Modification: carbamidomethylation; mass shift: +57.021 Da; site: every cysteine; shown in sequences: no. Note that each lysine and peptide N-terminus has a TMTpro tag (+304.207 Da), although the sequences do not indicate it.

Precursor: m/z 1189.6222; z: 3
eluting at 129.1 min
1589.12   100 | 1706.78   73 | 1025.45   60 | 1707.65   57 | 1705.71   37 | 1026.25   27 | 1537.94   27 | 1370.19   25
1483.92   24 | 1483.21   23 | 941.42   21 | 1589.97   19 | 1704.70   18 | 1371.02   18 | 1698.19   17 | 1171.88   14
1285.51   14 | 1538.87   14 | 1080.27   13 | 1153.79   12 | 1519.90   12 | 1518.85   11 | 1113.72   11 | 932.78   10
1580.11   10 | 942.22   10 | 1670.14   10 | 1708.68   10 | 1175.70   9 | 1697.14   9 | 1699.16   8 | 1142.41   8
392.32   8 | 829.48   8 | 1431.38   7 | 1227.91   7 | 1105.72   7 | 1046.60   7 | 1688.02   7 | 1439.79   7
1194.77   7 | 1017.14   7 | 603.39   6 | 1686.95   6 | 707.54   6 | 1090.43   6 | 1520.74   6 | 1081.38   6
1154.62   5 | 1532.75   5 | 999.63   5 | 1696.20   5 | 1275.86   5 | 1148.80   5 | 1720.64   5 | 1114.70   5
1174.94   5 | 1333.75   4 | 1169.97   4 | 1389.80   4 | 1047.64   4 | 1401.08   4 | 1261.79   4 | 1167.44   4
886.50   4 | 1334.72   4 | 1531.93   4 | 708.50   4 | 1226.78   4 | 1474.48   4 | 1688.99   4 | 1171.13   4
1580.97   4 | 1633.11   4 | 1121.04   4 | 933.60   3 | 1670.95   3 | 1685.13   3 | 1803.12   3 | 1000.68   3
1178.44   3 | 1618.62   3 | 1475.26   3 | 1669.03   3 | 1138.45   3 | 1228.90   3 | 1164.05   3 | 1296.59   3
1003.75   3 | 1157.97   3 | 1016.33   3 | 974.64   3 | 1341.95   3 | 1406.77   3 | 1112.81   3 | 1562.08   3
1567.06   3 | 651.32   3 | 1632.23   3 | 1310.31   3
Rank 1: SPNPEGINIYEPAPPTGPTQRPLETLGNFR (prob. 99%)
Modified residues: only the fixed ones | Elemental formula: C153[13C]7H249N41[15N]2O49 | Error: -1.2 ppm | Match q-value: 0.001 | Source protein: F-box only protein 50 (NCCRP1, Q6ZVX7) | Taxon: Homo sapiens | Stretches of unproven order: P2-N3, P4-E5, P12-R21, P22-L26, G27-F29
Identified fragments:
- b1, 392.32
- b3, 603.39
- b5, 829.48
- b6, 886.50
- y17++ or b15++, 941.42
- b7, 999.63
- b7 13C, 1000.68
- y19++, 1025.45
- y9, 1046.60
- y9 13C, 1047.64
- b8, 1113.72
- b8 13C, 1114.70
- b9, 1226.78
- y22++, 1227.91
- y25++, 1370.19
- b10, 1389.80
- y27++, 1483.21
- b11, 1518.85
- b11 13C, 1519.90
- b26++, 1537.94
- b29++, 1697.14

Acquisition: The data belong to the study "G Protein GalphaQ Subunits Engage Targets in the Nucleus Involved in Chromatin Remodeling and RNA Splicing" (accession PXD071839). Sample organism: Homo sapiens. Experimental condition: strain: HEK293A; material: cells; extract: streptavidin pulldown of biotinylated proteins; multiplexed conditions: Galphaq(Q209L)-TurboID, Galphaq(wild type)-TurboID, TurboID-CaaX control. Digest: trypsin. Fragment spectra were generated by CID and measured on Orbitrap Fusion. MS2 resolution: low (0.5 m/z tolerance).